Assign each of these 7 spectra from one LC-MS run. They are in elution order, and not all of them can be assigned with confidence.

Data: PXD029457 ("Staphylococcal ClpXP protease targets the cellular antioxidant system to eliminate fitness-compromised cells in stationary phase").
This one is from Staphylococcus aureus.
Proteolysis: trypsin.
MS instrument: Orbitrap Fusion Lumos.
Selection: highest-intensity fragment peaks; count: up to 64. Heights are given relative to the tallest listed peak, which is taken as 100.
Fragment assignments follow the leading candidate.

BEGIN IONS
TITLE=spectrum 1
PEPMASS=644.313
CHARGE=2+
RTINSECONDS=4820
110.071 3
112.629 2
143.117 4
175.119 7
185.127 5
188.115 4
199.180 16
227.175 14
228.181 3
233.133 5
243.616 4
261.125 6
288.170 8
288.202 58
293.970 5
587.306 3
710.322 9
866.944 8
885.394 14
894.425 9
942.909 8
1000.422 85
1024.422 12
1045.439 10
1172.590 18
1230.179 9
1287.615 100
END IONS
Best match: no reliable match

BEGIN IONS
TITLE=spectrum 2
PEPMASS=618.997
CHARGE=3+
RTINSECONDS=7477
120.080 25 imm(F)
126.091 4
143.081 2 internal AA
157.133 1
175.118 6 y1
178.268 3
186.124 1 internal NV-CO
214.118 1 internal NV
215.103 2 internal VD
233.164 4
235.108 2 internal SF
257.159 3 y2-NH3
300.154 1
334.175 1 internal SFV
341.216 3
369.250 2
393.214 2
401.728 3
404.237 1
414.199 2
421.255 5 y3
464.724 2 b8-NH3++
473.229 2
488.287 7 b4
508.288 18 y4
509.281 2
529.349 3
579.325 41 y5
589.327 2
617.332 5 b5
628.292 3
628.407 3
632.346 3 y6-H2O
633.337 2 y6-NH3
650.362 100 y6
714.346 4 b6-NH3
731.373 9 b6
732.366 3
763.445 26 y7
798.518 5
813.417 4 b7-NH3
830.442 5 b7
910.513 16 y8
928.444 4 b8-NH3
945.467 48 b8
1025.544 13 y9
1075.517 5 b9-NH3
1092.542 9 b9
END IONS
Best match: (ac)-FGIKENVDFIAASFVR [tentative]; FGIK(ac)ENVDFIAASFVR [doubtful]
The doubt is over which residue is modified.

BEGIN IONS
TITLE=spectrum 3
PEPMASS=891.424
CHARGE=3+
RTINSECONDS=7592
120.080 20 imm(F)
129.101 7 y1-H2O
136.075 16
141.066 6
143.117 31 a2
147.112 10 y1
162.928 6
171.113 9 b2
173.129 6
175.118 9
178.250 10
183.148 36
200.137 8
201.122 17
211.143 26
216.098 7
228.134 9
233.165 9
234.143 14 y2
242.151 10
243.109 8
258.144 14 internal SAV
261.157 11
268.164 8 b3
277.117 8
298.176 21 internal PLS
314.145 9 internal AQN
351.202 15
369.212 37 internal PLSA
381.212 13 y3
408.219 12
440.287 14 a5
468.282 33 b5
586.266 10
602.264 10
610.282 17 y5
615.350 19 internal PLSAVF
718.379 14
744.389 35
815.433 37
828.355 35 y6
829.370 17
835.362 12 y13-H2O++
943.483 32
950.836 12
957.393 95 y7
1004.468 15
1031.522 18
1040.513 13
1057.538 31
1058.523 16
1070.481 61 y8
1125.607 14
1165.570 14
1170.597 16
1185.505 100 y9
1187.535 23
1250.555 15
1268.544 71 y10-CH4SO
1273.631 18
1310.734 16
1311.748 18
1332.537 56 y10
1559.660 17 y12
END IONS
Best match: AVPLSAVFEAQNLM(ox)DLEW(diox)NDFSK [fairly confident]
Mods: oxidation on M14 and dioxidation on W18 | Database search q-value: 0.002

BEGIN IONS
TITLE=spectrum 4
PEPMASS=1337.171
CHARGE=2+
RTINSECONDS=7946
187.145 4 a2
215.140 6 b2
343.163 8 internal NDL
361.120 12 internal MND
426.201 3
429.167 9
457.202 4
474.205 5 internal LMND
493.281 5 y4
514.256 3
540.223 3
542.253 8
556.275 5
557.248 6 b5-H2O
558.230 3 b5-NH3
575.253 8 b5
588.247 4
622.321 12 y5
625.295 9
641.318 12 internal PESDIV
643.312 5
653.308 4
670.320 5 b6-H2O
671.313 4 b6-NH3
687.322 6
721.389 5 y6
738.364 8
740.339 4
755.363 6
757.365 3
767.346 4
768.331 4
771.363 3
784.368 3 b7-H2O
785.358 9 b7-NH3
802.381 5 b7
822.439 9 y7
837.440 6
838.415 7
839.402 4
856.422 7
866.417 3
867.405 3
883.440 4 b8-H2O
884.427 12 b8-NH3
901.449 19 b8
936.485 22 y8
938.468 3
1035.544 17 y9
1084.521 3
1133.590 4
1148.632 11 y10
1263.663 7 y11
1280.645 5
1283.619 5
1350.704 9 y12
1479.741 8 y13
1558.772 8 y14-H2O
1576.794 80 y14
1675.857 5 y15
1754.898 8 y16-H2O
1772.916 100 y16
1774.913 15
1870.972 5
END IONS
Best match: TLMNDLNVPVPESDIVNTVEQAFK [confident]
Mods: none | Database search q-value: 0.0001

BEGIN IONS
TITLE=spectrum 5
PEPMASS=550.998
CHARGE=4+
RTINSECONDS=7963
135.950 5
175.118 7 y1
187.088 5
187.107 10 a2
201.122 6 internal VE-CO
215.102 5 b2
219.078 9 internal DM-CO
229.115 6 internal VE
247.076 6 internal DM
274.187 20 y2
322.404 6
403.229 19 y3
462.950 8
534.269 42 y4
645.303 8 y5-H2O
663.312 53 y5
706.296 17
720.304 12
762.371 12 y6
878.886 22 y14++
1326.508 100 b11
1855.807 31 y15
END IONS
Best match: VDMVDDEELLELVEMEVR plus a calcium ion in place of two protons (+37.947 Da), site not determined [fairly confident]

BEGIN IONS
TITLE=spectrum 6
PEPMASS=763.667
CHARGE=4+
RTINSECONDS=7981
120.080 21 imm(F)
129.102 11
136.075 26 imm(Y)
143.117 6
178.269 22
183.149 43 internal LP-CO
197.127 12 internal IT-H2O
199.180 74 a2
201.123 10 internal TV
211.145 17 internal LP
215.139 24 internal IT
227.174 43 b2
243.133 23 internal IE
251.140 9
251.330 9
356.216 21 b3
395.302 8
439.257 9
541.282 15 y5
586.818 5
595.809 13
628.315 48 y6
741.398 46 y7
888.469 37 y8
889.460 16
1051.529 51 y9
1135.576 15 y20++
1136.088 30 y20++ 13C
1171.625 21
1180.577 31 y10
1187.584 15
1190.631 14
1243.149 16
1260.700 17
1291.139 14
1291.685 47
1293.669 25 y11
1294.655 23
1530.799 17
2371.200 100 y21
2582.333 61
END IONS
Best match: IIELPITSSFREGLTVLEYFISTHGAR picked at isotope +2 [fairly confident]
Mods: none | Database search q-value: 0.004

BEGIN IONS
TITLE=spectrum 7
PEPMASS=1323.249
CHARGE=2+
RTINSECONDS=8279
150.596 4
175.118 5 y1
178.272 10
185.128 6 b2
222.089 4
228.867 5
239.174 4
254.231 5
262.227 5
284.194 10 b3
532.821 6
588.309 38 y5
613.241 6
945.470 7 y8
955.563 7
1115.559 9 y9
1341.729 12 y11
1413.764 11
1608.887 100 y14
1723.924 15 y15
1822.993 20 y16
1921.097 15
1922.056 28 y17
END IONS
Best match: LAVIGNGVVVDPVALLK(ac)ELDGLNER [tentative]